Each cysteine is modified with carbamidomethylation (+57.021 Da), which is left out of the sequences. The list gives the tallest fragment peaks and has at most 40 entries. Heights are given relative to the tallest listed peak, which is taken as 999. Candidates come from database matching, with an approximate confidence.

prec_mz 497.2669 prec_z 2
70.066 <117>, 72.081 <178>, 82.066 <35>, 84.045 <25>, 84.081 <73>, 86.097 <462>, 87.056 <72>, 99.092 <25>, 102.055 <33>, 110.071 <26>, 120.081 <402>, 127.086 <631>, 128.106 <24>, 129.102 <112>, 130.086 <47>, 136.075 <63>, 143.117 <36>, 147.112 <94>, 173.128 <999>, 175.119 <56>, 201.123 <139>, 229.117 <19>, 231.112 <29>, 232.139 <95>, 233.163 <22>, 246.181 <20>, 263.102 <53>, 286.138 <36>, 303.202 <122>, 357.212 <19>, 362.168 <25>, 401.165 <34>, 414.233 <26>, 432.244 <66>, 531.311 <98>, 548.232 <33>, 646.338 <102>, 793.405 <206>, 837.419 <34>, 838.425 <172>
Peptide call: SLFDVEGVK (very high, 99%)
PTMs: none
Formula: C45H72N10O15
Monoisotopic mass: 992.5179 Da
Precursor error: +1.4 ppm
Intensity explained: 69%
Source protein: Scaffold protein Nfu/NifU N-terminal domain-containing protein (PTTT1_LOCUS37186, A0A8J9X7F5)
Location: 57-65
Neutral mass: 992.519 Da
Fragment ions: 147.112 -> y1 +K | 246.181 -> y2 +V | 303.202 -> y3 +G | 432.244 -> y4 +E | 531.311 -> y5 +V | 646.338 -> y6 +D | 793.405 -> y7 +F | 201.123 -> b2 +SL | 129.102 -> y1-H2O | 130.086 -> y1-NH3 | 414.233 -> y4-H2O | 173.128 -> a2 | 229.117 -> internal VE | 263.102 -> internal FD | 286.138 -> internal VEG | 362.168 -> internal FDV | 401.165 -> internal DVEG | 72.081 -> immonium V | 84.045 -> immonium E-H2O | 84.081 -> immonium K-NH3 | 86.097 -> immonium L/I | 102.055 -> immonium E | 120.081 -> immonium F

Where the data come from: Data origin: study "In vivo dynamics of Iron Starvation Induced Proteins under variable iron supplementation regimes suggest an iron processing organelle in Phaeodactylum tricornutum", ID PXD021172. The sample analysed here came from Phaeodactylum tricornutum. Recorded for this sample: material: cells. Proteins were digested with trypsin. The experiment used Q Exactive Plus as its mass spectrometer.